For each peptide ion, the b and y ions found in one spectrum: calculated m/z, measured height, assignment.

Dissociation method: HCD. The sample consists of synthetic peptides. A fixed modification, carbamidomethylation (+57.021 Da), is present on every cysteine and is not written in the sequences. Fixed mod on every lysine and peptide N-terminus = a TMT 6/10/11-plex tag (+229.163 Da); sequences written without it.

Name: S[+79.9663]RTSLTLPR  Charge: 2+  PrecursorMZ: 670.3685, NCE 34
175.119 100 y1
272.172 91 y2
385.256 23 y3
397.169 12 b1
472.288 26 y8^2+
486.303 47 y4
686.420 32 y6
787.467 56 y7

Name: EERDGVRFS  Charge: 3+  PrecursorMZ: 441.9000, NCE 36
106.050 22 y1
253.118 21 y2
322.682 22 b3^2+
359.213 100 b1
380.195 40 b4^2+
408.706 39 b5^2+
409.219 57 y3
418.722 16 y7^2+
458.240 44 b6^2+
483.244 40 y8^2+
488.255 59 b2
508.288 23 y4
565.309 100 y5
680.336 45 y6
915.473 9 b6

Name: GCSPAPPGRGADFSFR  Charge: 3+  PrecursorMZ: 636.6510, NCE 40
175.119 89 y1
287.192 12 b1
322.187 8 y2
409.219 7 y3
447.222 29 b2
534.254 100 b3
555.290 9 b9^2+
556.288 92 y4
603.804 18 y11^2+
631.307 10 b4
639.323 2 y12^2+
671.315 5 y5
676.833 68 b12^2+
687.849 9 y13^2+
702.344 84 b5
731.365 7 y14^2+
742.352 3 y6
750.367 6 b13^2+
793.883 9 b14^2+
799.373 27 y7
867.417 15 b15^2+
953.471 9 b8

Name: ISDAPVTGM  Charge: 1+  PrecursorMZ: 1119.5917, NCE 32
308.127 3 y3
343.254 16 b1
430.286 7 b2
504.249 8 y5
545.313 100 b3
575.286 2 y6
616.350 52 b4
713.403 16 b5
812.472 21 b6
913.519 11 b7
970.541 6 b8

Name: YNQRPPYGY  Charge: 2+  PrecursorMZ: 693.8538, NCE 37
182.081 6 y1
239.103 4 y2
393.234 27 b1
396.222 7 b4^2+
402.166 4 y3
444.748 3 b5^2+
493.274 2 b6^2+
499.219 17 y4
507.276 27 b2
574.806 3 b7^2+
596.271 100 y5
603.317 5 b8^2+
635.335 23 b3
752.373 6 y6
791.436 9 b4
880.431 6 y7
994.474 20 y8

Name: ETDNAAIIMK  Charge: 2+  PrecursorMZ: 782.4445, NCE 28
359.213 47 b1
376.276 61 y1
460.260 17 b2
507.316 61 y2
575.287 100 b3
620.400 50 y3
689.330 17 b4
733.484 20 y4
760.367 21 b5
804.521 21 y5
831.405 31 b6
875.559 9 y6
944.489 29 b7
989.602 34 y7
1057.573 19 b8
1104.628 6 y8
1188.613 8 b9
1205.676 11 y9

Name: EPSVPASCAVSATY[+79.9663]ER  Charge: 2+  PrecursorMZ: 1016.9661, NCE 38
175.119 25 y1
359.213 100 b1
456.266 7 b2
543.298 41 b3
547.191 4 y3
642.366 38 b4
648.239 6 y4
696.287 3 y12^2+
719.276 10 y5
806.308 19 y6
810.456 5 b6
897.488 2 b7
905.376 8 y7
976.414 8 y8
1057.519 3 b8
1128.556 5 b9
1136.444 3 y9
1223.476 9 y10
1227.624 4 b10
1314.656 4 b11
1391.566 39 y12
1674.719 18 y15

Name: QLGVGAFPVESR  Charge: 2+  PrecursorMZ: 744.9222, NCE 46
175.119 55 y1
262.151 86 y2
358.229 100 b1
391.194 8 y3
471.313 29 b2
490.262 2 y4
528.334 58 b3
587.315 25 y5
627.403 25 b4
684.424 70 b5
734.383 8 y6
755.461 49 b6
805.420 3 y7
862.442 8 y8
902.530 14 b7
961.510 3 y9
1018.532 9 y10
1131.616 8 y11

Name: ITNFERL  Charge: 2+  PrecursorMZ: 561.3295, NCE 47
132.102 9 y1
288.203 30 y2
343.254 5 b1
417.246 7 y3
444.302 54 b2
495.782 5 b6^2+
558.345 100 b3
678.357 11 y5
705.413 20 b4
779.405 6 y6
834.456 15 b5

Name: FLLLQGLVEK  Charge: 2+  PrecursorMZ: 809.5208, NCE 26
376.276 49 y1
377.239 37 b1
490.323 48 b2
505.318 33 y2
603.407 61 b3
604.387 39 y3
716.491 59 b4
774.492 100 y5
844.549 84 b5
901.571 23 b6
902.551 71 y6
1014.655 40 b7
1015.635 62 y7
1113.723 31 b8
1128.719 37 y8
1241.803 25 y9
1242.766 36 b9

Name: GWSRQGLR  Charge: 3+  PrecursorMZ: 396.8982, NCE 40
175.119 100 y1
287.192 41 b1
288.203 10 y2
315.196 3 y5^2+
345.224 34 y3
358.706 24 b4^2+
422.735 6 b5^2+
451.246 12 b6^2+
451.751 9 y7^2+
473.271 56 b2
560.303 18 b3
716.404 5 b4
901.484 1 b6
902.495 1 y7

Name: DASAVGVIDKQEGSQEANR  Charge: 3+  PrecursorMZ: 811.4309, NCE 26
175.119 8 y1
289.162 4 y2
345.197 5 b1
360.199 11 y3
416.234 3 b2
574.303 3 b4
673.372 7 b5
688.360 100 y10^2+
707.919 8 b10^2+
745.873 4 y11^2+
761.354 11 y7
771.948 10 b11^2+
802.416 8 y12^2+
829.462 5 b7
836.470 33 b12^2+
864.980 5 b13^2+
880.460 11 y14^2+
908.496 4 b14^2+
965.513 4 y16^2+
972.526 6 b15^2+
1009.029 5 y17^2+
1037.047 13 b16^2+
1044.548 11 y18^2+
1057.573 28 b9
1072.565 4 b17^2+
1129.587 8 b18^2+

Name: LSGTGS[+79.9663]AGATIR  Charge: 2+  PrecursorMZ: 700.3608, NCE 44
175.119 100 y1
288.203 16 y2
343.254 39 b1
389.251 7 y3
430.286 19 b2
460.288 3 y4
487.308 15 b3
517.309 9 y5
588.355 27 b4
645.377 8 b5